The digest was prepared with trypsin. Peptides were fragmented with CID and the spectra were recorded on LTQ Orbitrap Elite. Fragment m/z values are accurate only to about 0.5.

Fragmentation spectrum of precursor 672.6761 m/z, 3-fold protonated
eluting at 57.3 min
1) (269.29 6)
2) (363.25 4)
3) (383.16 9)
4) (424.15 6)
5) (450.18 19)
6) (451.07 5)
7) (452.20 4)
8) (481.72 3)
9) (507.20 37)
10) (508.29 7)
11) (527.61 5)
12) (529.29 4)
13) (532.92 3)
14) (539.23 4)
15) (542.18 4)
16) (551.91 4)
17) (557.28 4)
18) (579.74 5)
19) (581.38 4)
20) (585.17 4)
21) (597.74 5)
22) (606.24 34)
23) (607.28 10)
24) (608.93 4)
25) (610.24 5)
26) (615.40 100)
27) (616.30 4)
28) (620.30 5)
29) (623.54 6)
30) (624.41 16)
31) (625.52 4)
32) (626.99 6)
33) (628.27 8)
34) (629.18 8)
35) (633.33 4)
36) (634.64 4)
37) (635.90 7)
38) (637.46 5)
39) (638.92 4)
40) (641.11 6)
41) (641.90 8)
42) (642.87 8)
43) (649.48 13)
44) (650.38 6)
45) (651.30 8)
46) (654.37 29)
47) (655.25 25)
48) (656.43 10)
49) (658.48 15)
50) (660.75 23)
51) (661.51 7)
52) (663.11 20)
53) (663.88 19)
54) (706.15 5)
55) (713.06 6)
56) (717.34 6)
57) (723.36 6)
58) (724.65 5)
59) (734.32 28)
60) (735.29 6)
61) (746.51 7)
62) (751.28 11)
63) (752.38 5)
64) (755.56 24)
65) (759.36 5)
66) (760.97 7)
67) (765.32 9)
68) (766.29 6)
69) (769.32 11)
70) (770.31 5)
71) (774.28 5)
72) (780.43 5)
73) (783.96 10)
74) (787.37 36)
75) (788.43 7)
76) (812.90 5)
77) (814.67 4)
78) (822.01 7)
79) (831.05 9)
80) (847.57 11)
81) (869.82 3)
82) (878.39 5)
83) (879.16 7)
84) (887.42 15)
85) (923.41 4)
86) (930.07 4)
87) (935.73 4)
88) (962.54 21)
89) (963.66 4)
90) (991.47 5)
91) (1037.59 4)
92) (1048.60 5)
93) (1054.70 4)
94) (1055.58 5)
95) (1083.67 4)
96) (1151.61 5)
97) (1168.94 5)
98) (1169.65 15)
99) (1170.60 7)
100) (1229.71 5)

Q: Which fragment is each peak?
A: 363.25 y3 +TDK, 450.18 y4 +S, 507.20 y5 +G, 606.24 y6 +V, 734.32 y7 +Q, 847.57 y8 +I, 962.54 y9 +D, 1229.71 y12 +PGL, 615.40 y12++, 831.05 y16++, 887.42 y17++ +I, 557.28 b5, 658.48 b6 +T, 787.37 b7 +E, 1169.65 b11, 641.90 b12++ +I, 755.56 b14++ +QV, 783.96 b15++ +G, 769.32 b7-H2O, 451.07 y4 iso1, 508.29 y5 iso1, 607.28 y6 iso1, 735.29 y7 iso1, 788.43 b7 iso1, 963.66 y9 iso1, 1170.60 b11 iso1

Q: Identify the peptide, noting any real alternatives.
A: EIINSTEPGLDIQVGSTDK (99%)